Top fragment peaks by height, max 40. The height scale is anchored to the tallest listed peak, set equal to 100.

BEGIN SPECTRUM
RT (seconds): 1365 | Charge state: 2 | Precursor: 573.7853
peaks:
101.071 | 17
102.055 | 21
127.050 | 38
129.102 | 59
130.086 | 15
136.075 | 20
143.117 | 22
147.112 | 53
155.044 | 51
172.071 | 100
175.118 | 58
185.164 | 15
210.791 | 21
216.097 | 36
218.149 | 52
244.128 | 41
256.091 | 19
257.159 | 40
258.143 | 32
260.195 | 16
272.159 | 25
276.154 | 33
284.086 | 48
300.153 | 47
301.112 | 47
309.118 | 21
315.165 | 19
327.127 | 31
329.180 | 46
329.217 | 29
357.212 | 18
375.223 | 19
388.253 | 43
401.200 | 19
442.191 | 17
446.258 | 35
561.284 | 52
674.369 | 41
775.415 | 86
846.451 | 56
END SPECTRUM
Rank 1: GNEATLDAVEK, firm, 99%
PTMs: none
Elemental formula: C47H79N13O20
Calculated monoisotopic mass: 1145.5564 Da
Mass error: -0.3 ppm
Cleavages seen: 9 of 10
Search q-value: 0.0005
Protein: Aminopeptidase (LOC116307796, A0A6P8J852)
Neutral mass: 1145.556 Da
Residues the ladder does not order: G1-N2
Fragment assignments:
m/z 172.07: b2+
m/z 775.42: y7+
m/z 129.10: y1-H2O+
m/z 846.45: y8+
m/z 147.11: y1+
m/z 561.28: y5+
m/z 155.04: b2-NH3+
m/z 284.09: b3-NH3+
m/z 300.15: int. LDA
m/z 301.11: b3+
m/z 674.37: y6+
m/z 446.26: y4+
m/z 276.15: y2+
m/z 258.14: y2-H2O+
m/z 102.06: immonium E
m/z 401.20: int. ATLD
m/z 375.22: y3+
m/z 357.21: y3-H2O+
m/z 130.09: y1-NH3+

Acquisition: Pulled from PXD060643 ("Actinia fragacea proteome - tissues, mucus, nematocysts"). The sample was taken from Actinia fragacea. The sample: extract: SDT buffer protein extract, trypsin digest. For digestion, trypsin was used. The experiment used Q Exactive HF as its mass spectrometer.